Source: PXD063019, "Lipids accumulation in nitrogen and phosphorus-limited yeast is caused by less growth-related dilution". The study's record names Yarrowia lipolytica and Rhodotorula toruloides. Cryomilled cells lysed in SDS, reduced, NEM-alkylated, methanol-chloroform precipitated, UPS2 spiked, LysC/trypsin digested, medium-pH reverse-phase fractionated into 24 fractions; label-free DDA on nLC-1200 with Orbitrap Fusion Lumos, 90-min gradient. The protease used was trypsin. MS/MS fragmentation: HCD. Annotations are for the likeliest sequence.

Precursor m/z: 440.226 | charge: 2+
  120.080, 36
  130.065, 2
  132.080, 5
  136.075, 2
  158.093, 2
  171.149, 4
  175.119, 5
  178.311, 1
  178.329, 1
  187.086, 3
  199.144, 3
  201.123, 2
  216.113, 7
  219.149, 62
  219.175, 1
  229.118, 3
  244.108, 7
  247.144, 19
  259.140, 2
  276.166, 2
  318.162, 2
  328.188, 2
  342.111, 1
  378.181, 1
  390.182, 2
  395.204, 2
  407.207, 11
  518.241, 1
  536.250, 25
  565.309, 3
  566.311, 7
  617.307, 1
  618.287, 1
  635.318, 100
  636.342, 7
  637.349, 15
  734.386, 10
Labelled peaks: 136.075 [imm Y] | 158.093 [y1-NH3] | 175.119 [y1] | 216.113 [a2] | 244.108 [b2] | 378.181 [y3-NH3] | 395.204 [y3] | 565.309 [y5] | 636.342 [y6]
Likeliest peptide: GWAGIGYR (90%)
Formula: C41H58N12O10
Calculated mass: 878.4399 Da
Cleavages seen: 4 of 7
Measured neutral mass: 878.437 Da
Stretches of unproven order: G1-W2, G4-I5, G6-Y7